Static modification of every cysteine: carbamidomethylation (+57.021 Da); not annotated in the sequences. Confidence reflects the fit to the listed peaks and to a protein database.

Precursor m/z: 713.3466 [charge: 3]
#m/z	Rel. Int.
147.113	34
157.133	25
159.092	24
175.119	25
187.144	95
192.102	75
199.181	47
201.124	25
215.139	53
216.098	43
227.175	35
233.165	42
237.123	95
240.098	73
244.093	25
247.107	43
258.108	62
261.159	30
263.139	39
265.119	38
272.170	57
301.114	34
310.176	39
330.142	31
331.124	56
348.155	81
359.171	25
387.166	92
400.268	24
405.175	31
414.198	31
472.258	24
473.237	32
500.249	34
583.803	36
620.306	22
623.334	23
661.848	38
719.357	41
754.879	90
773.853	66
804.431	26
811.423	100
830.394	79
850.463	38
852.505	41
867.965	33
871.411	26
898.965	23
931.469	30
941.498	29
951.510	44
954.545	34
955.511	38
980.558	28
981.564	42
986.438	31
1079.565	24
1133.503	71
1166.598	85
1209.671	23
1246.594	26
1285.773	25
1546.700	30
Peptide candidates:
- YTTIIGDQLFDNHFYYK | firm, 99%
Modifications: none; Formula: C102H140N22O29; Precursor error: +1.1 ppm; Share of listed intensity explained: 28%; Backbone bonds with an ion: 11 of 16; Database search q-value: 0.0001; Protein: Uncharacterized protein (PSYICH_LOCUS10808, A0A9P0GJ84); Taxon: Psylliodes chrysocephalus; Observed mass: 2137.018 Da; Order not fixed by the main ion series: Y1-T2, T3-I4, G6-Q8, N12-H13
Peaks accounted for: y1 = 147.113, y2 = 310.176, y3 = 473.237, y3²⁺ = 237.123, y4 = 620.306, y6 = 871.411, y7 = 986.438, y8 = 1133.503, y9 = 1246.594, y12 = 1546.700, y12²⁺ = 773.853, y13²⁺ = 830.394, b2 = 265.119, b2-H2O = 247.107, b3-H2O = 348.155, internal-GDQ = 301.114, internal-IGDQ = 414.198

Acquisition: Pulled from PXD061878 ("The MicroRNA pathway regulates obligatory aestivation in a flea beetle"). Organism: Psylliodes chrysocephalus. Recorded for this sample: material: whole body, adult females (pool of 4). Proteolytic enzyme: trypsin. Fragment spectra were generated by HCD and measured on Q Exactive.